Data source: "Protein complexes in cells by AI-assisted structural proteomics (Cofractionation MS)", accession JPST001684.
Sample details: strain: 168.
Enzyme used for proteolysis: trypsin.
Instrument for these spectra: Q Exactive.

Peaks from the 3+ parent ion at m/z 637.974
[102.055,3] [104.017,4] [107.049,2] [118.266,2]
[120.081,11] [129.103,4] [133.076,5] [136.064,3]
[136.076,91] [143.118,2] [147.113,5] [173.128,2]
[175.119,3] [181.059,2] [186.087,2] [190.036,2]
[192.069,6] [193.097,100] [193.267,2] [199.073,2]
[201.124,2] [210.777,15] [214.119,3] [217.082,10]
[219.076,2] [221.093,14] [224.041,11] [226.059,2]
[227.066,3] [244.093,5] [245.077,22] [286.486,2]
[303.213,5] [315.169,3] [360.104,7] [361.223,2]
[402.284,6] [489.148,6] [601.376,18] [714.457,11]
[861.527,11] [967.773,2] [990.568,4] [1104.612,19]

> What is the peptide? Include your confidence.
GYDEDEVNEFLAQVRK
Est. probability: 0.99

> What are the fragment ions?
193.097,a(2)
136.076,immonium Y
245.077,int DE
1104.612,y(9)
601.376,y(5)
221.093,b(2)
861.527,y(7)
120.081,immonium F
714.457,y(6)
217.082,int DE-CO
360.104,int DED
489.148,int DEDE
402.284,y(3)
244.093,int NE
147.113,y(1)
303.213,y(2)
129.103,y(1)-H2O
990.568,y(8)
102.055,immonium E
214.119,int VN
227.066,int DE-H2O

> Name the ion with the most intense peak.
For m/z 193.097, the assignment is a(2): the first 2 residues (GY), charge 1+, minus CO.

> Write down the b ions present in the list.
b2.